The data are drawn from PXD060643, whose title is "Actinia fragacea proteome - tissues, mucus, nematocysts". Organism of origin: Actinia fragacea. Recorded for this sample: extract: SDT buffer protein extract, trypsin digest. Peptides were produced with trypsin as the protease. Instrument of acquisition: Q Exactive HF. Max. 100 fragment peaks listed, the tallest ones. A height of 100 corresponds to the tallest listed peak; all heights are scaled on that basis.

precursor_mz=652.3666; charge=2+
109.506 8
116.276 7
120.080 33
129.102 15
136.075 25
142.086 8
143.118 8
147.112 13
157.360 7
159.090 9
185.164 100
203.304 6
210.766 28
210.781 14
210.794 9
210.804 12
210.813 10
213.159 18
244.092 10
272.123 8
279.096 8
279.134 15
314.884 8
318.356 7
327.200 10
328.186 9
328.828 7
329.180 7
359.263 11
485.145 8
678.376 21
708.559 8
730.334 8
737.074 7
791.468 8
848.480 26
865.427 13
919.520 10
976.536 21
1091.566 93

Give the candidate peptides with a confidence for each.
  VIDGAGLGFDVLK: 99%

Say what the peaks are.
185.164 a2+; 1091.566 y11+; 120.080 Imm-F; 848.480 y8+; 976.536 y10+; 678.376 y6+; 213.159 b2+; 129.102 y1-H2O+; 147.112 y1+; 359.263 y3+; 919.520 y9+; 244.092 DGA internal; 328.186 b3+; 791.468 y7+

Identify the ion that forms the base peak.
m/z 185.164, ion a2+, the first 2 residues (VI), charge 1+, minus CO.

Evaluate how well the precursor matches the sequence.
Against the calculated m/z of 652.3665, the error is +0.2 ppm.

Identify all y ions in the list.
y1, y3, y6, y7, y8, y9, y10 and y11.

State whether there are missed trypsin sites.
None were missed.